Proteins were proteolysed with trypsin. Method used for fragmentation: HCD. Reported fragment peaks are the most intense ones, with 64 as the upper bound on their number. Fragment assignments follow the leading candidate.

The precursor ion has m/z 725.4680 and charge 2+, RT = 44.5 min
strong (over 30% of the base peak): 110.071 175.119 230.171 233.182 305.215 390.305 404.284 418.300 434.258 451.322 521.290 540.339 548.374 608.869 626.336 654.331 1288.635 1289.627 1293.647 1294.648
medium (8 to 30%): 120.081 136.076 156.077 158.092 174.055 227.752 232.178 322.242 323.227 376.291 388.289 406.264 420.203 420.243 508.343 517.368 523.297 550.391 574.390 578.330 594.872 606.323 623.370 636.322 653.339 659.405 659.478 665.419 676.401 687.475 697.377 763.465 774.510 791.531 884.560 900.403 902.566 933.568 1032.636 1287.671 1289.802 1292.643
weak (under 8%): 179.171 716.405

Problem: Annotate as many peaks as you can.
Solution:
- 451.322: y1 +K(tmtpro)
- 548.374: y2 +P
- 763.465: y4 +SQ
- 933.568: y6 +GI
- 1032.636: y7 +V
- 418.300: b1 +(tmtpro)-L
- 517.368: b2 +V
- 574.390: b3 +G
- 687.475: b4 +I
- 774.510: b5 +S
- 902.566: b6 +Q
- 659.405: y3-NH3
- 884.560: b6-H2O
- 390.305: a1
- 659.478: a4
- 305.215: intact tag

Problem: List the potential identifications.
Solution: (tmtpro)-LVGISQPK(tmtpro)
Certainty: 99%

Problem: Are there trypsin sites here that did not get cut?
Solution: Zero missed sites.

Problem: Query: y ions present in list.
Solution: y1, y2, y4, y6 and y7.